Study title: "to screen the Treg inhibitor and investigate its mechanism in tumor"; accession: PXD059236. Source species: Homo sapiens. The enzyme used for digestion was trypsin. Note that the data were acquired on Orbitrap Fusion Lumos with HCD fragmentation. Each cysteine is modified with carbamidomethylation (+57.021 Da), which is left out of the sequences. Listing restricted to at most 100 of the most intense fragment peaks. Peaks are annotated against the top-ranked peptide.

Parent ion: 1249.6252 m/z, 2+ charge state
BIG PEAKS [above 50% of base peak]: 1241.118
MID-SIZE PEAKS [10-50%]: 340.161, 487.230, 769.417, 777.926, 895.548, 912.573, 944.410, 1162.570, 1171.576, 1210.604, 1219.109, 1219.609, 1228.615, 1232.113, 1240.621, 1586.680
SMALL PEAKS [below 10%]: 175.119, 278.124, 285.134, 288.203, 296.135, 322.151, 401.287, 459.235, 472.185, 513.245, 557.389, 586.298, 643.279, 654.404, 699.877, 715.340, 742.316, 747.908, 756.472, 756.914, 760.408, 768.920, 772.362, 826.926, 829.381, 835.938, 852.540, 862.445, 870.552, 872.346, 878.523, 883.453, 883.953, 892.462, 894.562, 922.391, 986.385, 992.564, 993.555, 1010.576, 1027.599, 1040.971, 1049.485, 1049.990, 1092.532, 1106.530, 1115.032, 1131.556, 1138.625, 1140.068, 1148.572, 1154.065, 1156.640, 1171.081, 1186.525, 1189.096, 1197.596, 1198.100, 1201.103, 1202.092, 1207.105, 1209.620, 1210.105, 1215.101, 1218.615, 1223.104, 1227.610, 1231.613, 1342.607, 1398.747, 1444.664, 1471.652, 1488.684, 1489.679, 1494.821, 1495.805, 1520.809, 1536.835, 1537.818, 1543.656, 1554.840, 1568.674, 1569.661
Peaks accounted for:
175.119  y1 +R
288.203  y2 +I
401.287  y3 +L
557.389  y4 +R
912.573  y7 +QIN
1027.599  y8 +D
1156.640  y9 +E
1554.840  y13
777.926  y13^2+
892.462  y16^2+ +GGD
1148.572  y20^2+
340.161  b3 +TTH
487.230  b4 +F
586.298  b5 +V
715.340  b6 +E
772.362  b7 +G
829.381  b8 +G
944.410  b9 +D
1342.607  b13
1471.652  b14 +E
1586.680  b15 +D
1049.485  b19^2+
1162.570  b21^2+ +LI
654.404  y5-17
895.548  y7-17
1010.576  y8-17
1138.625  y9-18
1536.835  y13-18
1537.818  y13-17
768.920  y13-18^2+
769.417  y13-17^2+
826.926  y14-17^2+
883.453  y16-18^2+
883.953  y16-17^2+
1140.068  y20-17^2+
322.151  b3-18
1568.674  b15-18
1569.661  b15-17
1040.971  b19-17^2+
1154.065  b21-17^2+
459.235  a4
1240.621  parent-18^2+
1241.118  parent-17^2+
285.134  HF internal
513.245  HFVE internal
1049.990  b19^2+ isotope
Peptide: TTHFVEGGDAGNREDQINRLIR
Estimated probability: 99%
Molecular formula: C104H168N36O36
Calculated mass: 2497.2422 Da
Mass error: -2.5 ppm
Explained intensity: 60%
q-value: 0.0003
Protein match: Large ribosomal subunit protein uL30 (RPL7, P18124)
Residues: 224-245
Order not fixed by the main ion series: A10-R13, Q16-N18